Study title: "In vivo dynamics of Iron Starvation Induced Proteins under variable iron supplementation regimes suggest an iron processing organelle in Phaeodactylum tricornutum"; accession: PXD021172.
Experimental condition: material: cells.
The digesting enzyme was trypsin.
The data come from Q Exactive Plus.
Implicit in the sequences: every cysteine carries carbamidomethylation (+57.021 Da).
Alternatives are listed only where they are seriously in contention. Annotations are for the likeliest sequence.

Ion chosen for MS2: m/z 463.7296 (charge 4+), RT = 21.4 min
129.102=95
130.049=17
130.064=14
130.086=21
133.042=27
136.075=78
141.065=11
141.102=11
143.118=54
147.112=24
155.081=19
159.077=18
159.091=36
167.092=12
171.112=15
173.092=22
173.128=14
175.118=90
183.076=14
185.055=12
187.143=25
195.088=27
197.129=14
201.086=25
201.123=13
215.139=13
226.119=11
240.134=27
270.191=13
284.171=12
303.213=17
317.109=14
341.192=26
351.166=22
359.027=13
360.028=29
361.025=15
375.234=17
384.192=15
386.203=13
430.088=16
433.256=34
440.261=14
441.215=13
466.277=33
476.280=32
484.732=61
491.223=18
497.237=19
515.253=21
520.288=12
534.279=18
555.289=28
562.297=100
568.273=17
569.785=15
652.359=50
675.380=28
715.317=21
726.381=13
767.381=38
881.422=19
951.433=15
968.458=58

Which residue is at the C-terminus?
Arginine, written R.

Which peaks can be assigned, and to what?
{"y1 +R": 175.12, "y2 +K": 303.21, "y3 +Y": 466.28, "y4 +W": 652.36, "y5 +D": 767.38, "y5^2": 384.19, "y6 +N": 881.42, "y6^2": 441.22, "y7 +S": 968.46, "y7^2": 484.73, "y9^2 +AV": 569.79, "b3 +QKE": 386.20, "y7-NH3": 951.43, "b2-NH3": 240.13, "b4-NH3": 497.24, "b5-NH3": 568.27, "int. SND": 317.11, "Imm-Y": 136.08, "Imm-W": 159.09}

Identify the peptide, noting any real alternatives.
#1 QKEQAEAVSNDWYKR (confidence 99%)

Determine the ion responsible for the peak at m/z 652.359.
The annotation at m/z 652.359 is y4, which stands for the last 4 residues (WYKR), charge 1+.